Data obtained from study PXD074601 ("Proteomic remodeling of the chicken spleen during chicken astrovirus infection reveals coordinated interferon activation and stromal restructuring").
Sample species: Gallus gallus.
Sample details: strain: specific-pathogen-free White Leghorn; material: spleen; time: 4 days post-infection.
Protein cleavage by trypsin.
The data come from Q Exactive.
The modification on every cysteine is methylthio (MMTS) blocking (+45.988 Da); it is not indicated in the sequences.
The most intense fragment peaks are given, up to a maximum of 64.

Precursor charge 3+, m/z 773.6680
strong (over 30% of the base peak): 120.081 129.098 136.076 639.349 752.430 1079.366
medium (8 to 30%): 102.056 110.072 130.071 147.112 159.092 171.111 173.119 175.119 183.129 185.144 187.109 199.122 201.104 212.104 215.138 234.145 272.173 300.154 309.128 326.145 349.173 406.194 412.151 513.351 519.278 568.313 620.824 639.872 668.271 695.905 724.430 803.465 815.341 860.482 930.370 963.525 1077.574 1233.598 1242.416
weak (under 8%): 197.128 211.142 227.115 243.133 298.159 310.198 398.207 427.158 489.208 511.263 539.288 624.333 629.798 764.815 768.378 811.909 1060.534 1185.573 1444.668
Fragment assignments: Imm-F at 120.081 | Imm-Y at 136.076 | y1 at 147.112 | internal GL at 171.111 | internal PN at 212.104 | y2 at 234.145 | internal PNN at 326.145 | y3 at 349.173 | b4 at 398.207 | y4 at 406.194 | internal PNNY at 489.208 | y5 at 519.278 | b11^2 at 539.288 | b6 at 568.313 | b12^2 at 620.824 | b7 at 639.349 | y6 at 668.271 | a8 at 724.430 | b8 at 752.430 | y7 at 815.341 | y8 at 930.370 | b10 at 963.525 | b11-NH3 at 1060.534 | b11 at 1077.574 | y9 at 1079.366 | y10 at 1242.416
Assignment: KGPDGLALPNNYCDFCLGDSK (secure)
Modified residues: only the fixed ones; Formula: C98H151N25O32S4; Monoisotopic mass: 2317.9840 Da; Share of listed intensity explained: 62%; Neutral mass: 2317.982 Da